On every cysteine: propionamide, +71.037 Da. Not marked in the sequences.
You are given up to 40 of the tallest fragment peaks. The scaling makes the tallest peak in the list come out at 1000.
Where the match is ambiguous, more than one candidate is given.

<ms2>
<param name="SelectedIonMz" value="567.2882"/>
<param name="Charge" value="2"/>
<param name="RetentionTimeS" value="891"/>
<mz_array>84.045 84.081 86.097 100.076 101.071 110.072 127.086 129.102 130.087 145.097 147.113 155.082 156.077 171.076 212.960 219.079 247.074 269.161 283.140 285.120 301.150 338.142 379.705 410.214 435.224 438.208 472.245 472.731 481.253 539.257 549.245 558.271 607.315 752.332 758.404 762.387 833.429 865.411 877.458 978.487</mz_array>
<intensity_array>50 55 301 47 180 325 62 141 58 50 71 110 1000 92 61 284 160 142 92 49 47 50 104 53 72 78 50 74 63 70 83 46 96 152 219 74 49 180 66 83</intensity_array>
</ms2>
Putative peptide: ATQAHENIIH (confident, 99%)
Mods: none | Formula: C48H76N16O16 | Calculated monoisotopic mass: 1132.5625 Da | Error: -0.6 ppm | Bond coverage: 6 of 9 | Organism: Bos taurus | Specificity: one end was not made by the enzyme
Assigned peaks: 156.077 = y1 | 110.072 = imm(H) | 86.097 = imm(L/I) | 865.411 = b8 | 101.071 = imm(Q) | 752.332 = b7 | 269.161 = y2 | 155.082 = b2-H2O | 607.315 = y5-H2O | 283.140 = b3-H2O | 978.487 = b9 | 438.208 = int(TQAH) | 472.731 = y8-NH3^2+ | 762.387 = y6 | 481.253 = y8^2+ | 145.097 = a2 | 84.045 = imm(E-H2O) | 472.245 = y8-H2O^2+ | 833.429 = y7 | 301.150 = b3

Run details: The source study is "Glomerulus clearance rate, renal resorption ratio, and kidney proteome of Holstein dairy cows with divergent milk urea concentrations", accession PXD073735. The sample was obtained from Bos taurus. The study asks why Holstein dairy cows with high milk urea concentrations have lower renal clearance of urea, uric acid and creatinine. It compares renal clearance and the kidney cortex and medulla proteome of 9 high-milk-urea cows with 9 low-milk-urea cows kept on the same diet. Experimental condition: strain: German Holstein; material: kidney cortex and medulla; medium: total mixed ration, 15% crude protein. Digestion protease: trypsin. Spectra from Q Exactive HF.